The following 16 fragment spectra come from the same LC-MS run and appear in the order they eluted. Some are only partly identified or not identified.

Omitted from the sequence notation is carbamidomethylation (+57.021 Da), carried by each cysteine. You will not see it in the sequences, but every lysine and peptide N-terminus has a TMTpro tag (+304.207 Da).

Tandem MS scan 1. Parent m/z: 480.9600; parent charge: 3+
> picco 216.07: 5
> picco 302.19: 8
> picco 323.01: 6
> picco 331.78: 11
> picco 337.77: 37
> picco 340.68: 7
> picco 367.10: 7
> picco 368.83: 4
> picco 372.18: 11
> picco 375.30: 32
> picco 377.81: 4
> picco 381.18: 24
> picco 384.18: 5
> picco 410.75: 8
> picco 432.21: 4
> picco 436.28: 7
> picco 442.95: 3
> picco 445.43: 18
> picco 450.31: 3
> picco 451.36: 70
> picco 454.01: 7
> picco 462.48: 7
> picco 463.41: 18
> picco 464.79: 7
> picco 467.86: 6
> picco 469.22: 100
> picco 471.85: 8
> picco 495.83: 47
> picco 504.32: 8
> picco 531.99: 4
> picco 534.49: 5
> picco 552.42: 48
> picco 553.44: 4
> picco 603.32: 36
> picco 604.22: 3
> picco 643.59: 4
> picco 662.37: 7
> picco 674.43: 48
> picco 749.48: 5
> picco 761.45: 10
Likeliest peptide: AGAVASQTK
Confidence: 99%
Could also be: none close
Molecular formula: C50[13C]14H111N13[15N]4O19
Intensity explained: 77%
Bonds covered: 6 of 8
Explained peaks: 302.19 -> b4++, 337.77 -> b5++, 340.68 -> y3++, 372.18 -> b6-H2O++, 381.18 -> b6++, 384.18 -> y4++, 410.75 -> y5-H2O++, 436.28 -> b7-H2O++, 445.43 -> b7++, 451.36 -> y1, 469.22 -> y6++, 495.83 -> b8++, 504.32 -> b3, 552.42 -> y2, 553.44 -> y2 isotope, 603.32 -> b4, 604.22 -> b4 isotope, 674.43 -> b5, 749.48 -> y4-H2O, 761.45 -> b6

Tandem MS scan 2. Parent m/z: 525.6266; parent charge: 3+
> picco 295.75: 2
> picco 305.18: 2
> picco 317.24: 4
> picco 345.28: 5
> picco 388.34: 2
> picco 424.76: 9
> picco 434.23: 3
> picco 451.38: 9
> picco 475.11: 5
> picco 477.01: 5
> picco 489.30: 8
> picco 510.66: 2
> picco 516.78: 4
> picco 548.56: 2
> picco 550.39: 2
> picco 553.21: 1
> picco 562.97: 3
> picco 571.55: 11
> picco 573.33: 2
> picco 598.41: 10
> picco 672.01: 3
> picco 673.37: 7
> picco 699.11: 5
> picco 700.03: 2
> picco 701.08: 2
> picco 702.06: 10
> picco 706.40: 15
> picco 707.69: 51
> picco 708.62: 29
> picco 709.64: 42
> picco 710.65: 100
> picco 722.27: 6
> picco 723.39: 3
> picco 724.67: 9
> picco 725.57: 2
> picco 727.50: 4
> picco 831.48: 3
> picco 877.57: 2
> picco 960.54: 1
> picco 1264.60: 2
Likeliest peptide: EREEEFK
Confidence: 99%
Could also be: none close
Molecular formula: C57[13C]14H113N13[15N]4O22
Intensity explained: 15%
Bonds covered: 5 of 6
Explained peaks: 295.75 -> b2++, 424.76 -> b4++, 451.38 -> y1, 489.30 -> b5++, 571.55 -> y6++, 598.41 -> y2, 727.50 -> y3, 831.48 -> b4-NH3

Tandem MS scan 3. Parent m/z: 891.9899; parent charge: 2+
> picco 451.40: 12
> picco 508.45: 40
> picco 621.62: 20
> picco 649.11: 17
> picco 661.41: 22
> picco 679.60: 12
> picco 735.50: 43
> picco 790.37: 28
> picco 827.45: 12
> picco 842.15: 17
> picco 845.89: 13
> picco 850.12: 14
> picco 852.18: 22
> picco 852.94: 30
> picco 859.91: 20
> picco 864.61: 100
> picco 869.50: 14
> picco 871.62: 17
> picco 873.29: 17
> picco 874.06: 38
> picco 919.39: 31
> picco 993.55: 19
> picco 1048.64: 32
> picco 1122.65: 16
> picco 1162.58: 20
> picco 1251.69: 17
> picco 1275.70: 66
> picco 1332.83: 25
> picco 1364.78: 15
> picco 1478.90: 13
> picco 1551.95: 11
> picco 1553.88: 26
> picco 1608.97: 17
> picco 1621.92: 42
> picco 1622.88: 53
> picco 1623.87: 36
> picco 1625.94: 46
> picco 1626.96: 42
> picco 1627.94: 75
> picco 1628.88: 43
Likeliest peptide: NLEEEENLGK
Confidence: 99%
Could also be: none close
Molecular formula: C64[13C]14H129N15[15N]4O27
Intensity explained: 44%
Bonds covered: 9 of 9
Explained peaks: 451.40 -> y1, 508.45 -> y2, 621.62 -> y3, 661.41 -> b3, 735.50 -> y4, 790.37 -> b4, 864.61 -> y5, 919.39 -> b5, 993.55 -> y6, 1048.64 -> b6, 1122.65 -> y7, 1162.58 -> b7, 1251.69 -> y8, 1275.70 -> b8, 1332.83 -> b9, 1364.78 -> y9

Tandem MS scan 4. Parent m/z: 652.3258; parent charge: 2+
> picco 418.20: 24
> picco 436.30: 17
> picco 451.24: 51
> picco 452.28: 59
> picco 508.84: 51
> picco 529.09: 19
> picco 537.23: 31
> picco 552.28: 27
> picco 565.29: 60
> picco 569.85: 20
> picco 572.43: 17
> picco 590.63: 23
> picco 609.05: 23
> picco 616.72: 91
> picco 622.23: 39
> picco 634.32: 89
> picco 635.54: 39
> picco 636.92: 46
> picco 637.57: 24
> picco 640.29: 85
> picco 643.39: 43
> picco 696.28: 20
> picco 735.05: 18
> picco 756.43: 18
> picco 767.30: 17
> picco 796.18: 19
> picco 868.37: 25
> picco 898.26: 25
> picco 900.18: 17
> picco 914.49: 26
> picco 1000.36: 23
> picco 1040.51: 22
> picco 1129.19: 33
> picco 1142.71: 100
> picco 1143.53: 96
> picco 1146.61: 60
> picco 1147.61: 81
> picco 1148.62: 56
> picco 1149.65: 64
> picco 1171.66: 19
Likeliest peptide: MEMAFNTR
Confidence: 90%
Could also be: none close
Molecular formula: C49[13C]7H91N13[15N]2O16S2
Intensity explained: 15%
Bonds covered: 5 of 7
Explained peaks: 436.30 -> b1, 537.23 -> y4, 565.29 -> b2, 643.39 -> p-H2O++, 696.28 -> b3, 767.30 -> b4, 868.37 -> y7, 914.49 -> b5

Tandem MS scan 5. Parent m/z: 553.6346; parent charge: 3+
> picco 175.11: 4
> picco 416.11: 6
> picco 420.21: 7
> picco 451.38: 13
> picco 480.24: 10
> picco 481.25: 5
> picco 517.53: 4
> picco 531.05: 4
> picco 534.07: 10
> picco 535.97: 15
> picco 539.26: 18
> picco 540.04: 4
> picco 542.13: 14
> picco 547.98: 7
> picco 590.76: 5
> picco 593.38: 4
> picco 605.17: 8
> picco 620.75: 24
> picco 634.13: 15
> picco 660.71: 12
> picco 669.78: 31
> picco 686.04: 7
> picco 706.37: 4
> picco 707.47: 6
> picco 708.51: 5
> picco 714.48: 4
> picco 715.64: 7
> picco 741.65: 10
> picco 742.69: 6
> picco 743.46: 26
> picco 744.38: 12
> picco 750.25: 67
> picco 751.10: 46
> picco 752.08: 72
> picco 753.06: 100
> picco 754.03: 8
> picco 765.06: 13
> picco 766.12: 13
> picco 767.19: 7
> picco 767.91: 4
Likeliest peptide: DRFTQNLSAFR
Confidence: 99%
Could also be: none close
Molecular formula: C67[13C]7H116N20[15N]2O21
Intensity explained: 20%
Bonds covered: 8 of 10
Explained peaks: 175.11 -> y1, 420.21 -> b1, 480.24 -> y4, 534.07 -> b6++, 542.13 -> y9++, 593.38 -> y5, 620.75 -> y10++, 634.13 -> b8++, 669.78 -> b9++, 706.37 -> b3-NH3, 707.47 -> y6

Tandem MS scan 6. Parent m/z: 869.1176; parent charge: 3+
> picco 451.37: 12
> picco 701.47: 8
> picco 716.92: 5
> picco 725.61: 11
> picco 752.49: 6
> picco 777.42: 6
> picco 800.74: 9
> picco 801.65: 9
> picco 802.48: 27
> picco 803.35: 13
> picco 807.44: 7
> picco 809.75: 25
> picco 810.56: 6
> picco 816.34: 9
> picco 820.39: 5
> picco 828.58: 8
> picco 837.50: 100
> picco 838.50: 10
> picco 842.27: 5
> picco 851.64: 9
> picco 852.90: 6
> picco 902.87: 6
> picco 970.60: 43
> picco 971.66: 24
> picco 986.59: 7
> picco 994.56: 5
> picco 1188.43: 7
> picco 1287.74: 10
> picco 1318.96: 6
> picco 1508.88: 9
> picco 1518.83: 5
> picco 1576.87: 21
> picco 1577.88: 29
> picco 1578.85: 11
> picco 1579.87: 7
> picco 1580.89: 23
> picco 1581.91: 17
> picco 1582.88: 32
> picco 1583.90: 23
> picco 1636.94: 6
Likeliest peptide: NNPATPSTAM(ox)GSSVPYSTAK
Confidence: 90%
Could also be: none close
Molecular formula: C99[13C]14H183N25[15N]4O38S
Intensity explained: 30%
Bonds covered: 7 of 19
Explained peaks: 451.37 -> y1, 701.47 -> b4, 725.61 -> b12++, 801.65 -> y13-H2O++, 802.48 -> b5, 803.35 -> b5 isotope, 902.87 -> y15++, 970.60 -> y6, 971.66 -> y6 isotope, 986.59 -> b7, 1287.74 -> b10-H2O, 1518.83 -> y12

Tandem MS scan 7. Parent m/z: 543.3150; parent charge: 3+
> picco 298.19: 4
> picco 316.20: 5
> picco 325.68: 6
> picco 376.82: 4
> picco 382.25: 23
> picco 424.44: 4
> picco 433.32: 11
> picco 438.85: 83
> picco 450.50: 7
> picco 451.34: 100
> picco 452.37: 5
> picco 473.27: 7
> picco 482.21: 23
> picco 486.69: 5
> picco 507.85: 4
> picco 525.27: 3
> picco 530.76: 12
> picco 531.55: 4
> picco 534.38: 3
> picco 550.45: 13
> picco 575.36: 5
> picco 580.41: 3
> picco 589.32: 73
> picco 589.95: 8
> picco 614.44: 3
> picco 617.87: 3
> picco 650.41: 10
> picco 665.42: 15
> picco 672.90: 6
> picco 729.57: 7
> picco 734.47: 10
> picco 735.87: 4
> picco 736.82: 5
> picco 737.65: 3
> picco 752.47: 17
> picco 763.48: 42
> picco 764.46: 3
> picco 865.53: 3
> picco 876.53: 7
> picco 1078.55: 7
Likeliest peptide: NCAIISDVK
Confidence: 99%
Could also be: none close
Molecular formula: C58[13C]14H124N14[15N]4O21S
Intensity explained: 85%
Bonds covered: 7 of 8
Explained peaks: 376.82 -> y4++, 382.25 -> b4++, 424.44 -> y5-H2O++, 433.32 -> y5++ or y1-H2O, 438.85 -> b5++, 451.34 -> y1, 452.37 -> y1 isotope, 473.27 -> b6-H2O++, 482.21 -> b6++, 525.27 -> y7++, 530.76 -> b7-H2O++, 550.45 -> y2, 580.41 -> b8-H2O++, 589.32 -> b8++, 650.41 -> b3, 665.42 -> y3, 734.47 -> y4-H2O, 752.47 -> y4, 763.48 -> b4, 764.46 -> b4 isotope, 865.53 -> y5, 876.53 -> b5, 1078.55 -> b7

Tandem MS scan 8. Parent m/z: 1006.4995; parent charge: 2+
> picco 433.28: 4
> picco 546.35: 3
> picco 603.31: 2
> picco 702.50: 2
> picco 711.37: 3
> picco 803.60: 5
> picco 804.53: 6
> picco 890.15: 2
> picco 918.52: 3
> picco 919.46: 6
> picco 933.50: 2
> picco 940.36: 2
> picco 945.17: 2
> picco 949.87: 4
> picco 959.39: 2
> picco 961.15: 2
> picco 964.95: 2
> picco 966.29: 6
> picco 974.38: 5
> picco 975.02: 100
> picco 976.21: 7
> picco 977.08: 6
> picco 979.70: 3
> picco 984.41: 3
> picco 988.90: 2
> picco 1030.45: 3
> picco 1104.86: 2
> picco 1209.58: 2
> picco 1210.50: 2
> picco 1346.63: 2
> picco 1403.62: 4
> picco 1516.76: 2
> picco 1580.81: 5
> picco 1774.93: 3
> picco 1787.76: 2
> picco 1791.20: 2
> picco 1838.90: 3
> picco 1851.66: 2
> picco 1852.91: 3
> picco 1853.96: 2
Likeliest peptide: QISQM(ox)ADDTVAELDR
Confidence: 90%
Could also be: none close
Molecular formula: C76[13C]7H139N21[15N]2O32S
Intensity explained: 11%
Bonds covered: 7 of 14
Explained peaks: 433.28 -> b1, 546.35 -> b2, 603.31 -> y5, 702.50 -> y6, 803.60 -> y7, 918.52 -> y8, 979.70 -> b6, 1209.58 -> b8

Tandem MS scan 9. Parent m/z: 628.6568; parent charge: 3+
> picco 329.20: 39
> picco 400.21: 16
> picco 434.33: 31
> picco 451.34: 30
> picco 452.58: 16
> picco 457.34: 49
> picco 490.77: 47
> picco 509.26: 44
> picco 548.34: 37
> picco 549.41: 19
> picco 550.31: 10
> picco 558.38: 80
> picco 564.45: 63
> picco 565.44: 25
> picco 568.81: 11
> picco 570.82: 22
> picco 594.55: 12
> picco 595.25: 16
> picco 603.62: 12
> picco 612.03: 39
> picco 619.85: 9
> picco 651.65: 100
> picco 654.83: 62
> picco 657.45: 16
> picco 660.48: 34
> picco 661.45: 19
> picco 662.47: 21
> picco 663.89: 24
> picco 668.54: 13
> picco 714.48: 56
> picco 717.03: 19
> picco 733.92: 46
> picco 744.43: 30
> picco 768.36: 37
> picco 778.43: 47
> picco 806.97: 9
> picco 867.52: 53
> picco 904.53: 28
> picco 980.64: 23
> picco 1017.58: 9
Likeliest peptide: SDNFVICSVTGAGPR
Confidence: 99%
Could also be: none close
Molecular formula: C74[13C]7H131N21[15N]2O26S
Intensity explained: 49%
Bonds covered: 10 of 14
Explained peaks: 329.20 -> y3 or y7++, 400.21 -> y4, 457.34 -> y5, 509.26 -> y10++, 558.38 -> y6, 570.82 -> b7++, 657.45 -> y7, 663.89 -> b9++, 714.48 -> b10++, 733.92 -> b11-H2O++, 744.43 -> y8, 768.36 -> b4, 778.43 -> b12++, 806.97 -> b13++, 867.52 -> b5, 904.53 -> y9, 980.64 -> b6, 1017.58 -> y10

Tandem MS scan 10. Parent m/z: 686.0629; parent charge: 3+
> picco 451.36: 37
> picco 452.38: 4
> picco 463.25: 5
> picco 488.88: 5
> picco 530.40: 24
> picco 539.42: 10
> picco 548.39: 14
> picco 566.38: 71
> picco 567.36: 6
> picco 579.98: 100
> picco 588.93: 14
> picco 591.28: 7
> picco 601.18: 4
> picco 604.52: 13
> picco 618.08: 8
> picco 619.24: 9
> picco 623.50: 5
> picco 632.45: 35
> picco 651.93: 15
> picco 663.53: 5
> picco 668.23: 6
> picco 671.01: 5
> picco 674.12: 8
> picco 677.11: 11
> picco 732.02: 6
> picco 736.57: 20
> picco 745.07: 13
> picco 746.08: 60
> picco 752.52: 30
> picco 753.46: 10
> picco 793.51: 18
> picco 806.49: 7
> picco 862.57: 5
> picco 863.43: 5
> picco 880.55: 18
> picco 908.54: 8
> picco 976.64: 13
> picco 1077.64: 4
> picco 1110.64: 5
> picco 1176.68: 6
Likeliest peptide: EGTTLGLTVSGGIDK
Confidence: 99%
Could also be: none close
Molecular formula: C77[13C]14H156N18[15N]4O30
Intensity explained: 74%
Bonds covered: 8 of 14
Explained peaks: 451.36 -> y1, 452.38 -> y1 isotope, 463.25 -> a2, 488.88 -> b7++, 530.40 -> b8-H2O++, 539.42 -> b8++, 548.39 -> y2-H2O, 566.38 -> y2, 567.36 -> y2 isotope, 579.98 -> b9-H2O++, 623.50 -> b10-H2O++, 632.45 -> b10++, 651.93 -> b11-H2O++, 736.57 -> y4, 746.08 -> b13++, 793.51 -> y5, 806.49 -> b5, 862.57 -> y6-H2O, 880.55 -> y6, 976.64 -> b7, 1077.64 -> b8, 1176.68 -> b9

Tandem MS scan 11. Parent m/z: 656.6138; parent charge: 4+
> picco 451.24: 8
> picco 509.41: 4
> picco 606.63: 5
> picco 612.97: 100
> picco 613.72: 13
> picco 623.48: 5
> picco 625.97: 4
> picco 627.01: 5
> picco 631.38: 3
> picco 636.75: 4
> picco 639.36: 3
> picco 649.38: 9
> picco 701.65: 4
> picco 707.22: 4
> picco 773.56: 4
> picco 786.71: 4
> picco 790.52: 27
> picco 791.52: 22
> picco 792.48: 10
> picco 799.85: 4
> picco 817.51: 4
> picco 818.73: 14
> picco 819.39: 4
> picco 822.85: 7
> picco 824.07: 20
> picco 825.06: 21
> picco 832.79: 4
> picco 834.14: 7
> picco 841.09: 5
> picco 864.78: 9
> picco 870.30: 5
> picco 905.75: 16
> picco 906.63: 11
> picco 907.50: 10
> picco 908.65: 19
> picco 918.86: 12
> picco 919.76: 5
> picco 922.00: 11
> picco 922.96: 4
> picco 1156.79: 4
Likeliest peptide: FLPTVGGQLGTAGQGFSYSK
Confidence: 60%
Could also be: none close
Explained peaks: 451.24 -> y1, 612.97 -> b16+++, 918.86 -> b16++, 922.00 -> y16-H2O++

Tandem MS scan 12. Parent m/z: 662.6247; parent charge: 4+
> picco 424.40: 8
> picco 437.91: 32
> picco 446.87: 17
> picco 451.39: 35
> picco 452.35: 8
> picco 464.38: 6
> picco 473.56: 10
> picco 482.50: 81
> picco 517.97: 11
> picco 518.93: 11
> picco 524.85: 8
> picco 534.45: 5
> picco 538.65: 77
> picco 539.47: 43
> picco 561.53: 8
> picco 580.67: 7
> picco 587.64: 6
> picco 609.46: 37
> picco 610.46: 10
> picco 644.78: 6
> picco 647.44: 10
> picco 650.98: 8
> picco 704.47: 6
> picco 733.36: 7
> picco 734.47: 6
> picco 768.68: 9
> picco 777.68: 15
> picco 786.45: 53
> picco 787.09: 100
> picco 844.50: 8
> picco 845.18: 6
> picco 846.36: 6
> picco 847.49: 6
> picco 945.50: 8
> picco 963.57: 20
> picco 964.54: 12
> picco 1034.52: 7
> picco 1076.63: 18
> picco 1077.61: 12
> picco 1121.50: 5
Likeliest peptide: TGALSTGALPPLAPEGDSVASK
Confidence: 90%
Could also be: none close
Molecular formula: C104[13C]14H197N25[15N]4O38
Intensity explained: 46%
Bonds covered: 6 of 21
Explained peaks: 446.87 -> b7++ or y6-H2O++, 451.39 -> y1, 452.35 -> y1 isotope, 482.50 -> b8++, 534.45 -> b3, 609.46 -> y3, 610.46 -> y3 isotope, 647.44 -> b4, 777.68 -> y13-H2O++, 786.45 -> y13++, 945.50 -> b8-H2O, 963.57 -> b8, 964.54 -> b8 isotope, 1076.63 -> b9, 1077.61 -> b9 isotope

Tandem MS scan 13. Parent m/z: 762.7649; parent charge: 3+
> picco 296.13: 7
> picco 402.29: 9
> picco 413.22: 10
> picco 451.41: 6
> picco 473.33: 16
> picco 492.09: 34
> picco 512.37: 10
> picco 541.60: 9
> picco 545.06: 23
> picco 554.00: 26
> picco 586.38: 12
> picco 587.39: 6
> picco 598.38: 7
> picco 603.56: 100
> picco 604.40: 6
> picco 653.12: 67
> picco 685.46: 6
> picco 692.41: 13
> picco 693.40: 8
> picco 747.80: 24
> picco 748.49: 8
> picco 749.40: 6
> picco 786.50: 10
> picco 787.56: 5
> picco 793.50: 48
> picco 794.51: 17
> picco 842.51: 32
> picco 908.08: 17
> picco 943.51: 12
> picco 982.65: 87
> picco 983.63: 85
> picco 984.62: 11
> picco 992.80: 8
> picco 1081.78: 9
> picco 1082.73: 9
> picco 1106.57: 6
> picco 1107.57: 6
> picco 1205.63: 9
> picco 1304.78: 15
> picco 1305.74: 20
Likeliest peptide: QCVTPSEVVPVTVLAVQR
Confidence: 99%
Could also be: none close
Molecular formula: C94[13C]7H173N25[15N]2O30S
Intensity explained: 68%
Bonds covered: 11 of 17
Explained peaks: 402.29 -> y3, 473.33 -> y4, 492.09 -> y9++, 541.60 -> y10++, 554.00 -> b7++, 586.38 -> y5, 587.39 -> y5 isotope, 603.56 -> b8++, 653.12 -> b9++, 685.46 -> y6, 692.41 -> b3, 693.40 -> b3 isotope, 747.80 -> y14++, 786.50 -> y7, 787.56 -> y7 isotope, 793.50 -> b4, 794.51 -> b4 isotope, 943.51 -> b15++, 982.65 -> y9, 992.80 -> b16++, 1081.78 -> y10, 1106.57 -> b7, 1205.63 -> b8, 1304.78 -> b9

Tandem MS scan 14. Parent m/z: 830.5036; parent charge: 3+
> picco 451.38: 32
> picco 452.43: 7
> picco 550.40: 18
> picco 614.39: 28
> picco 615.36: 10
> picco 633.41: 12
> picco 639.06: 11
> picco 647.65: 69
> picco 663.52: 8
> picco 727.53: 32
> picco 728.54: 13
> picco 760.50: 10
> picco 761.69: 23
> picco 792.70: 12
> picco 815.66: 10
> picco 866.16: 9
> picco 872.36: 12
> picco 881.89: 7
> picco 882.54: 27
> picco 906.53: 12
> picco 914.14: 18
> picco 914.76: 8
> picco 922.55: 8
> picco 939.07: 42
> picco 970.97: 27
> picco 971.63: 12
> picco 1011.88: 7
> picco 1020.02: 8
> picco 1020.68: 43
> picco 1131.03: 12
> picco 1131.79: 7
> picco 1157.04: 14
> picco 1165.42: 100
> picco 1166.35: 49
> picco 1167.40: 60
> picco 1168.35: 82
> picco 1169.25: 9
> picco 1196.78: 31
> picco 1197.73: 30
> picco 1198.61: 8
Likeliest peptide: NVELTKPMQILYK
Confidence: 99%
Could also be: none close
Molecular formula: C96[13C]21H196N20[15N]6O29S
Intensity explained: 32%
Bonds covered: 8 of 12
Explained peaks: 451.38 -> y1, 452.43 -> y1 isotope, 550.40 -> y6++, 614.39 -> y2, 615.36 -> y2 isotope, 647.65 -> b6++, 727.53 -> y3, 728.54 -> y3 isotope, 760.50 -> b4, 761.69 -> b8++, 881.89 -> b10++, 922.55 -> y10++, 1020.02 -> b12++, 1196.78 -> y7

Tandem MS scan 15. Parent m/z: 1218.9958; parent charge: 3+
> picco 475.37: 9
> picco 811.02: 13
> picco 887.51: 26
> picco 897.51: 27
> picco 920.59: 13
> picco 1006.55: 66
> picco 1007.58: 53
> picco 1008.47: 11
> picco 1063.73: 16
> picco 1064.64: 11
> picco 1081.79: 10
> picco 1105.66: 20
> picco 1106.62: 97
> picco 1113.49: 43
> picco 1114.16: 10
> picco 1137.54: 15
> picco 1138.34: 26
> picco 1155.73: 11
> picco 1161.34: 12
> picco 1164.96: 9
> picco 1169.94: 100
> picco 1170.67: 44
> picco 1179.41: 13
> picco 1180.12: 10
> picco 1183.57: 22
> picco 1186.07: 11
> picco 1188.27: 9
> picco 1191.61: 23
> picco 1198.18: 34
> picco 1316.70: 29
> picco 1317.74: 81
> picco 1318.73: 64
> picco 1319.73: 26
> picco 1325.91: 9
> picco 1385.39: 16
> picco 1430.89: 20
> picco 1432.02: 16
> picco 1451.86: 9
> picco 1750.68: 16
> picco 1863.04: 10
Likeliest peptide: VATPVDWKDGDSVM(ox)VLPTIPEEEAK
Confidence: 90%
Could also be: none close
Molecular formula: C145[13C]21H267N31[15N]6O51S
Intensity explained: 51%
Bonds covered: 8 of 24
Explained peaks: 475.37 -> b2, 811.02 -> b9++, 887.51 -> b6, 1006.55 -> y6, 1007.58 -> y6 isotope, 1063.73 -> b14++, 1113.49 -> b15++, 1169.94 -> b16++, 1316.70 -> b19-NH3++ or b19-H2O++, 1317.74 -> y9, 1318.73 -> y9 isotope, 1430.89 -> y10, 1432.02 -> y10 isotope, 1863.04 -> y14

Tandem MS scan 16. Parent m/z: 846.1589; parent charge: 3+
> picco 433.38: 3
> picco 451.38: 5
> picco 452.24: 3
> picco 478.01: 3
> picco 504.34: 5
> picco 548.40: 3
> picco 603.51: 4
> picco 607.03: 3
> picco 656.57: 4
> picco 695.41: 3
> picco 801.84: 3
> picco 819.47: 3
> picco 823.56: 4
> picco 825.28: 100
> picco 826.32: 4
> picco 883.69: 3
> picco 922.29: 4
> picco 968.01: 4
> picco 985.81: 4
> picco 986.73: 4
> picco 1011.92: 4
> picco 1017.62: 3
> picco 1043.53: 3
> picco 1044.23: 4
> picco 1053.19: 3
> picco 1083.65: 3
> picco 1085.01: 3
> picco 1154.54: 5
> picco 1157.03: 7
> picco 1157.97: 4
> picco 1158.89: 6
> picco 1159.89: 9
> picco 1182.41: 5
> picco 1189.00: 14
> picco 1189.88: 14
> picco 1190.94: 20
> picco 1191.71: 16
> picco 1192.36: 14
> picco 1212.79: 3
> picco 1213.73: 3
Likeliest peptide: QAVSM(ox)FLGAVEEAKK
Confidence: 90%
Could also be: none close
Molecular formula: C95[13C]21H193N21[15N]6O32S
Intensity explained: 13%
Bonds covered: 9 of 14
Explained peaks: 451.38 -> y1, 478.01 -> y3++, 504.34 -> b2, 603.51 -> b3, 607.03 -> y5++, 656.57 -> y6++, 819.47 -> b5-H2O, 883.69 -> y2, 1083.65 -> y4, 1154.54 -> b8, 1212.79 -> y5

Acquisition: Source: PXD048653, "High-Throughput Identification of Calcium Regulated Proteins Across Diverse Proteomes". This sample is of Homo sapiens origin. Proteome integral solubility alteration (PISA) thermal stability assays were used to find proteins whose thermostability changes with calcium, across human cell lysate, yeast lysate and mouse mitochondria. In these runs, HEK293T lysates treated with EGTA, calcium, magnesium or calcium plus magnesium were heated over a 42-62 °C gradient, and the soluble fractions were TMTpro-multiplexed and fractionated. The sample: strain: HEK293T; material: cell lysate, soluble fraction after heating; treatment: thermal gradient 42-62 °C (PISA); fraction: 3. Proteolysis was carried out with trypsin. Acquisition details: instrument Orbitrap Eclipse, fragmentation CID. Fragment masses are of low resolution, good to about 0.5 m/z.